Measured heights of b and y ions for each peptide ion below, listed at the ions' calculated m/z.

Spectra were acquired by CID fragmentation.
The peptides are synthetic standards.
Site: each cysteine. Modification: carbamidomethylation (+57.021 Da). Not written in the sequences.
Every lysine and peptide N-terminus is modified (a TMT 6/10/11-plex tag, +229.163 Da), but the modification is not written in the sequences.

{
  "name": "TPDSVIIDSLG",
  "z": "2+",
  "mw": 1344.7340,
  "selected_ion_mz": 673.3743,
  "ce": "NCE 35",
  "peakList": [[617.35, 67, "y6"], [729.40, 33, "b5"], [842.48, 100, "b6"], [955.57, 67, "b7"]]
}

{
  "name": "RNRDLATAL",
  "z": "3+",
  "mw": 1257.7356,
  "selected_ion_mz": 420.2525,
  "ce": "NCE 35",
  "peakList": [[386.27, 37, "b1"], [442.77, 3, "b5 2+"], [488.31, 5, "y5"], [500.31, 2, "b2"], [528.81, 27, "b7 2+"], [564.33, 100, "b8 2+"]]
}

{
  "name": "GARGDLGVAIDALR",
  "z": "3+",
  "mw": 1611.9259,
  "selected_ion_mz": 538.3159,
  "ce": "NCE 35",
  "peakList": [[175.12, 5, "y1"], [257.67, 2, "b3 2+"], [294.18, 1, "y5 2+"], [343.69, 34, "b5 2+"], [358.23, 1, "b2"], [359.24, 29, "y3"], [400.23, 3, "b6 2+"], [428.75, 4, "b7 2+"], [464.28, 6, "y9 2+"], [474.27, 5, "y4"], [478.28, 6, "b8 2+"], [513.80, 8, "b9 2+"], [514.33, 5, "b3"], [570.34, 4, "b10 2+"], [571.35, 3, "b4"], [587.35, 4, "y5"], [627.85, 100, "b11 2+"], [628.36, 11, "y12 2+"], [658.39, 10, "y6"], [663.88, 27, "y13 2+"], [719.91, 10, "b13 2+"], [757.46, 2, "y7"], [814.48, 5, "y8"], [927.56, 13, "y9"], [1026.59, 2, "b9"], [1099.61, 1, "y11"]]
}

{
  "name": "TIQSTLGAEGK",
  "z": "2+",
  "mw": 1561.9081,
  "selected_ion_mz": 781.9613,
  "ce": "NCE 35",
  "peakList": [[331.22, 30, "b1"], [376.28, 11, "y1"], [433.30, 82, "y2"], [444.30, 38, "b2"], [560.31, 2, "y9 2+"], [562.34, 36, "y3"], [572.36, 48, "b3"], [633.38, 25, "y4"], [659.39, 24, "b4"], [690.40, 100, "y5"], [760.44, 55, "b5"], [803.48, 41, "y6"], [873.52, 45, "b6"], [904.53, 35, "y7"], [930.55, 29, "b7"], [991.56, 67, "y8"], [1001.58, 28, "b8"], [1119.62, 45, "y9"], [1130.63, 60, "b9"], [1187.65, 7, "b10"], [1232.70, 28, "y10"]]
}

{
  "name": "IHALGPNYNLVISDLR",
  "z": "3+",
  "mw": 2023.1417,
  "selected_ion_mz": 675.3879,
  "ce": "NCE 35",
  "peakList": [[240.66, 1, "b2 2+"], [276.18, 2, "b3 2+"], [288.20, 33, "y2"], [332.72, 2, "b4 2+"], [343.25, 3, "b1"], [361.23, 4, "b5 2+"], [403.23, 4, "y3"], [409.76, 2, "b6 2+"], [466.78, 17, "b7 2+"], [480.31, 8, "b2"], [490.26, 18, "y4"], [548.31, 30, "b8 2+"], [551.35, 11, "b3"], [603.35, 52, "y5"], [605.33, 62, "b9 2+"], [652.35, 32, "y11 2+"], [661.87, 100, "b10 2+"], [664.43, 35, "b4"], [680.86, 1, "y12 2+"], [702.41, 68, "y6"], [711.41, 42, "b11 2+"], [721.46, 23, "b5"], [737.41, 5, "y13 2+"], [767.95, 17, "b12 2+"], [772.93, 4, "y14 2+"], [811.47, 4, "b13 2+"], [815.50, 21, "y7"], [868.98, 43, "b14 2+"], [925.52, 4, "b15 2+"], [929.54, 20, "y8"], [932.55, 2, "b7"], [1092.60, 6, "y9"], [1095.61, 2, "b8"], [1206.65, 1, "y10"], [1303.70, 2, "y11"], [1360.72, 2, "y12"]]
}

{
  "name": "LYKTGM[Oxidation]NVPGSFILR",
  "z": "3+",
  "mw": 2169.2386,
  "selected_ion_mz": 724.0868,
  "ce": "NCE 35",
  "peakList": [[288.20, 2, "y2"], [343.25, 7, "b1"], [432.29, 7, "b3 2+"], [444.77, 1, "y8 2+"], [482.82, 6, "b4 2+"], [506.32, 3, "b2"], [511.33, 7, "b5 2+"], [548.36, 3, "y4"], [575.31, 2, "y10 2+"], [584.84, 9, "b6 2+"], [635.39, 3, "y5"], [641.87, 11, "b7 2+"], [691.40, 100, "b8 2+"], [692.41, 16, "y6"], [768.44, 2, "b10 2+"], [789.46, 84, "y7"], [811.95, 5, "b11 2+"], [832.97, 4, "y13 2+"], [863.58, 3, "b3"], [885.49, 18, "b12 2+"], [888.53, 5, "y8"], [914.50, 20, "y14 2+"], [942.03, 15, "b13 2+"], [964.62, 2, "b4"], [998.57, 18, "b14 2+"], [1002.57, 5, "y9"], [1021.64, 3, "b5"], [1206.63, 2, "y11"], [1307.68, 3, "y12"], [1381.79, 2, "b8"]]
}

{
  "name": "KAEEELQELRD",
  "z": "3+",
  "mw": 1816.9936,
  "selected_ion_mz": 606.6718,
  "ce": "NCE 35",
  "peakList": [[290.15, 2, "y2"], [294.22, 7, "b1 2+"], [329.74, 6, "b2 2+"], [394.26, 27, "b3 2+"], [403.23, 60, "y3"], [458.78, 27, "b4 2+"], [523.30, 37, "b5 2+"], [532.27, 5, "y4"], [579.84, 20, "b6 2+"], [580.78, 15, "y9 2+"], [587.43, 3, "b1"], [643.87, 47, "b7 2+"], [658.47, 2, "b2"], [660.33, 6, "y5"], [708.39, 100, "b8 2+"], [764.93, 13, "b9 2+"], [773.42, 30, "y6"], [787.51, 3, "b3"], [902.46, 9, "y7"], [916.55, 3, "b4"], [1031.50, 8, "y8"], [1045.59, 4, "b5"], [1158.68, 4, "b6"], [1160.54, 2, "y9"], [1231.58, 4, "y10"]]
}

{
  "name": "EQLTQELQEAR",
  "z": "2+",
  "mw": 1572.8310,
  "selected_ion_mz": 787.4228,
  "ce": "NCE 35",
  "peakList": [[246.16, 26, "y2"], [359.21, 40, "b1"], [375.20, 6, "y3"], [487.27, 52, "b2"], [503.26, 15, "y4"], [544.29, 1, "y9 2+"], [600.36, 50, "b3"], [616.34, 79, "y5"], [701.40, 33, "b4"], [745.38, 21, "y6"], [829.46, 31, "b5"], [873.44, 21, "y7"], [958.50, 100, "b6"], [974.49, 58, "y8"], [1071.59, 43, "b7"], [1087.57, 35, "y9"], [1199.65, 33, "b8"], [1215.63, 56, "y10"], [1328.69, 78, "b9"], [1399.73, 27, "b10"]]
}

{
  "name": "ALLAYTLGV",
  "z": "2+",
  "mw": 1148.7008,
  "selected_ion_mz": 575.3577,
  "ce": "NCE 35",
  "peakList": [[288.19, 29, "y3"], [389.24, 29, "y4"], [527.38, 14, "b3"], [552.30, 50, "y5"], [598.41, 29, "b4"], [761.48, 64, "b5"], [862.52, 100, "b6"], [975.61, 29, "b7"], [1032.63, 21, "b8"]]
}

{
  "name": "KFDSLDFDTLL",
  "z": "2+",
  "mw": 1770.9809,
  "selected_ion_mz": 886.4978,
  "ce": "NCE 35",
  "peakList": [[525.32, 4, "b5 2+"], [582.84, 41, "b6 2+"], [587.43, 2, "b1"], [656.37, 7, "b7 2+"], [713.88, 100, "b8 2+"], [734.50, 1, "b2"], [764.41, 65, "b9 2+"], [820.95, 51, "b10 2+"], [849.52, 20, "b3"], [936.56, 1, "b4"], [1049.64, 3, "b5"], [1164.67, 6, "b6"], [1311.73, 2, "b7"], [1426.76, 2, "b8"]]
}

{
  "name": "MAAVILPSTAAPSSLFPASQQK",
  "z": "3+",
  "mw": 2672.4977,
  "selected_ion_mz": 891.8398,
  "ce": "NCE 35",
  "peakList": [[316.70, 4, "y3 2+"], [376.28, 16, "y1"], [444.26, 19, "y6 2+"], [503.28, 3, "b3"], [504.33, 21, "y2"], [517.80, 16, "y7 2+"], [574.34, 3, "y8 2+"], [602.35, 9, "b4"], [617.85, 6, "y9 2+"], [632.39, 12, "y3"], [661.37, 4, "y10 2+"], [709.90, 66, "y11 2+"], [715.44, 29, "b5"], [719.42, 38, "y4"], [745.41, 26, "y12 2+"], [780.93, 3, "y13 2+"], [790.46, 10, "y5"], [828.52, 100, "b6"], [831.46, 6, "y14 2+"], [874.97, 21, "y15 2+"], [923.50, 10, "y16 2+"], [925.57, 3, "b7"], [980.04, 3, "y17 2+"], [1012.61, 4, "b8"], [1034.58, 84, "y7"], [1036.58, 10, "y18 2+"], [1086.12, 3, "y19 2+"], [1113.65, 3, "b9"], [1147.67, 9, "y8"], [1184.69, 15, "b10"], [1234.70, 4, "y9"], [1255.73, 75, "b11"], [1321.73, 1, "y10"], [1418.78, 25, "y11"], [1439.81, 3, "b13"], [1489.82, 3, "y12"], [1639.93, 4, "b15"], [1787.00, 7, "b16"]]
}

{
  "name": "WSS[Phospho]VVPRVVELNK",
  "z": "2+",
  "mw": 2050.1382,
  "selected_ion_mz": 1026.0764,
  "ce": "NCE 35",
  "peakList": [[376.28, 8, "y1"], [416.25, 9, "b1"], [490.32, 8, "y2"], [503.28, 7, "b2"], [592.37, 3, "y8 2+"], [603.40, 27, "y3"], [641.91, 4, "y9 2+"], [670.28, 3, "b3"], [691.44, 4, "y10 2+"], [724.88, 2, "b10 2+"], [732.45, 13, "y4"], [769.35, 11, "b4"], [774.94, 2, "y11 2+"], [781.42, 2, "b11 2+"], [818.46, 2, "y12 2+"], [831.51, 8, "y5"], [838.44, 3, "b12 2+"], [868.42, 41, "b5"], [930.58, 11, "y6"], [965.47, 4, "b6"], [1086.68, 3, "y7"], [1121.57, 3, "b7"], [1183.74, 100, "y8"], [1220.64, 3, "b8"], [1282.80, 31, "y9"], [1319.71, 5, "b9"], [1381.87, 17, "y10"], [1448.75, 9, "b10"], [1548.87, 1, "y11"], [1561.83, 3, "b11"], [1635.90, 1, "y12"], [1675.88, 4, "b12"]]
}

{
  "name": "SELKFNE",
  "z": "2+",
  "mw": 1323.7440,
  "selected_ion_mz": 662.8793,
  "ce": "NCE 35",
  "peakList": [[317.20, 5, "b1"], [446.24, 23, "b2"], [458.80, 36, "b4 2+"], [532.33, 30, "b5 2+"], [559.33, 9, "b3"], [589.35, 100, "b6 2+"], [766.43, 12, "y4"], [879.51, 21, "y5"], [916.59, 4, "b4"], [1008.56, 10, "y6"], [1063.66, 2, "b5"]]
}

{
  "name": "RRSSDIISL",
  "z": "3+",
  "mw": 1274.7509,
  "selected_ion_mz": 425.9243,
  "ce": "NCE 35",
  "peakList": [[132.10, 4, "y1"], [219.13, 16, "y2"], [315.21, 10, "b3 2+"], [416.24, 30, "b5 2+"], [445.30, 1, "y4"], [472.78, 35, "b6 2+"], [529.32, 100, "b7 2+"], [572.84, 24, "b8 2+"]]
}